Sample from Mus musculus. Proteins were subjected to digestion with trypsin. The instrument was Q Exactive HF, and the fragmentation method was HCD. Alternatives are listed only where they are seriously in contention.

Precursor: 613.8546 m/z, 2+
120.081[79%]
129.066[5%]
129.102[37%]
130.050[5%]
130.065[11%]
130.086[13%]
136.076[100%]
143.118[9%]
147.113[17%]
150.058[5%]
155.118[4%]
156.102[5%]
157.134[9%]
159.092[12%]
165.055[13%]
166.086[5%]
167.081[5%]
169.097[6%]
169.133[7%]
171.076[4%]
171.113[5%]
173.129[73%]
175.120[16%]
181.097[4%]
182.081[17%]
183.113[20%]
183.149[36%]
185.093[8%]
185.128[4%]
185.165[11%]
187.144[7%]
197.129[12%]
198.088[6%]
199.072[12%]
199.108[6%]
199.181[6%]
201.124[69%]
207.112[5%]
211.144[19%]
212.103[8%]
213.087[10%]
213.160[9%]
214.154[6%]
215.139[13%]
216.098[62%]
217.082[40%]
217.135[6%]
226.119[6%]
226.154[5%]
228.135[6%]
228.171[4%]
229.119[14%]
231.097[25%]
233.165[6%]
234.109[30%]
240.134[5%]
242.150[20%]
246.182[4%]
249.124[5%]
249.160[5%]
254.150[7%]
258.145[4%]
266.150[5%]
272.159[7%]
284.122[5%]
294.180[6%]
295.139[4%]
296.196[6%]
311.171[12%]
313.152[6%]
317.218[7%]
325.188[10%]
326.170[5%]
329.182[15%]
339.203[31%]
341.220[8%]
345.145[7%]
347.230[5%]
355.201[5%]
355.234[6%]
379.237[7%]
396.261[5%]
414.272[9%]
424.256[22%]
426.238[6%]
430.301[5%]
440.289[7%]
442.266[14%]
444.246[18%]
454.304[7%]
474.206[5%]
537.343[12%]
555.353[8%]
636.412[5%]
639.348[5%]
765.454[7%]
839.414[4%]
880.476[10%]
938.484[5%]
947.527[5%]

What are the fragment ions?
y2 +QS 234.109, y4 +PI 444.246, b2 +TV 201.124, b3 +A 272.159, b4 +G 329.182, b5 +I 442.266, b6 +I 555.353, y2-H2O 216.098, y2-NH3 217.082, y4-H2O 426.238, b2-H2O 183.113, b3-H2O 254.150, b4-H2O 311.171, b5-H2O 424.256, b6-H2O 537.343, b7-H2O 636.412, b8-H2O 765.454, a2 173.129, a5 414.272, internal VAG 228.135, internal AGI 242.150, internal VEP 326.170, internal PIQ 339.203, internal VAGI 341.220, internal AGII 355.234

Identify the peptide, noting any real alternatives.
TVAGIIVEPIQS
Posterior probability: 99%
Next best: -

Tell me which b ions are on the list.
b2, b3, b4, b5 and b6.

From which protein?
4-aminobutyrate aminotransferase, mitochondrial (Abat, P61922), residues 286 to 297.